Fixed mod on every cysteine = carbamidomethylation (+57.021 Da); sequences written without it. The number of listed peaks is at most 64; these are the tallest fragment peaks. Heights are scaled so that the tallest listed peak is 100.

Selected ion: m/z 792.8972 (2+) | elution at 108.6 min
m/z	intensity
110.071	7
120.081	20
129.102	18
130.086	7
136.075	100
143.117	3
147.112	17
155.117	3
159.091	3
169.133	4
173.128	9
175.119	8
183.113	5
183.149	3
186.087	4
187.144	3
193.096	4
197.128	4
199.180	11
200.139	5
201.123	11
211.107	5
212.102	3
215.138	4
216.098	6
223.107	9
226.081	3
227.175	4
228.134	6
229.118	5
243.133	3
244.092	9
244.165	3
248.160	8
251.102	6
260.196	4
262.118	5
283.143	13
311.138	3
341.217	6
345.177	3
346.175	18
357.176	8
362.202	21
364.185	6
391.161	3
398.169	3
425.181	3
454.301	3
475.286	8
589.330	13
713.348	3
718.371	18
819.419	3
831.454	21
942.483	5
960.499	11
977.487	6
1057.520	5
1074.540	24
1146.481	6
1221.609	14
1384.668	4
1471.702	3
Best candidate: LSYFNELENINTK (0.99)
Modifications: none | Calculated mass: 1583.7831 Da | Error: -2.1 ppm | Explained intensity: 81% | Bond coverage: 12 of 12 | Protein's organism: Sparus aurata
Fragment annotation:
110.071	7	n/a
120.081	20	imm(F)
129.102	18	y1-18
130.086	7	y1-17
136.075	100	imm(Y)
143.117	3	n/a
147.112	17	y1
155.117	3	n/a
159.091	3	n/a
169.133	4	n/a
173.128	9	a2
175.119	8	n/a
183.113	5	b2-18
183.149	3	n/a
186.087	4	n/a
187.144	3	n/a
193.096	4	n/a
197.128	4	n/a
199.180	11	n/a
200.139	5	internal NI-28
201.123	11	b2
211.107	5	n/a
212.102	3	n/a
215.138	4	internal EL-28
216.098	6	internal NT
223.107	9	internal SY-28
226.081	3	internal NE-18
227.175	4	n/a
228.134	6	internal NI
229.118	5	n/a
243.133	3	internal EL
244.092	9	internal NE
244.165	3	n/a
248.160	8	y2
251.102	6	internal SY
260.196	4	n/a
262.118	5	internal FN
283.143	13	internal YF-28
311.138	3	internal YF
341.217	6	n/a
345.177	3	y3-17
346.175	18	b3-18
357.176	8	internal NEL
362.202	21	y3
364.185	6	b3
391.161	3	internal FNE
398.169	3	internal SYF
425.181	3	internal YFN
454.301	3	n/a
475.286	8	y4
589.330	13	y5
713.348	3	n/a
718.371	18	y6
819.419	3	n/a
831.454	21	y7
942.483	5	y8-18
960.499	11	y8
977.487	6	n/a
1057.520	5	y9-17
1074.540	24	y9
1146.481	6	n/a
1221.609	14	y10
1384.668	4	y11
1471.702	3	y12

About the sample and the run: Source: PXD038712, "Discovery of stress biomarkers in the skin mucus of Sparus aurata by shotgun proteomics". Species: Sparus aurata. Experimental condition: material: skin mucus; treatment: hypoxia. Protease: trypsin. Instrument for these spectra: Q Exactive.